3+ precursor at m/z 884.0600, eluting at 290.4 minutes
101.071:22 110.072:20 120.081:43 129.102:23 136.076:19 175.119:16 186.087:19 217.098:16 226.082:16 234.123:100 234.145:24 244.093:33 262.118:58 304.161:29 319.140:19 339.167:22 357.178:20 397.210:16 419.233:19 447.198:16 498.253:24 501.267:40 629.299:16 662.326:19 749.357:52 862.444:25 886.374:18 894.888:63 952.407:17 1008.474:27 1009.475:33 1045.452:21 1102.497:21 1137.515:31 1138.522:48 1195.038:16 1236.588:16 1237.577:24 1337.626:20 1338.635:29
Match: NFGQLSVDPNGHSFC[+57.0215]SSSVMTYSK via the M+1 peak
Match confidence: probable
PTMs: carbamidomethylation on C15
Formula: C113H169N31O39S2
Cleavages seen: 10 of 23
From protein: Myeloid leukemia factor 1 (MLF1, P58340)
Neutral mass: 2649.158 Da (M+1 peak)
Order taken from the database: N1-F2, S6-V7, P9-V19, S23-K24
Marked peaks: a2 at 234.123, y16++ at 894.888, b2 at 262.118, F immonium at 120.081, y2 at 234.145, y4 at 498.253, y1-H2O at 129.102, Q immonium at 101.071, y19++ at 1045.452, H immonium at 110.072, int GQ at 186.087, b3 at 319.140, Y immonium at 136.076, y16-NH3++ at 886.374, y17++ at 952.407, b4 at 447.198, y5 at 629.299, y3 at 397.210

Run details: Biological source: Homo sapiens. Experimental condition: material: ejaculated spermatozoa. For digestion, trypsin was used. Tandem mass spectra were obtained by HCD.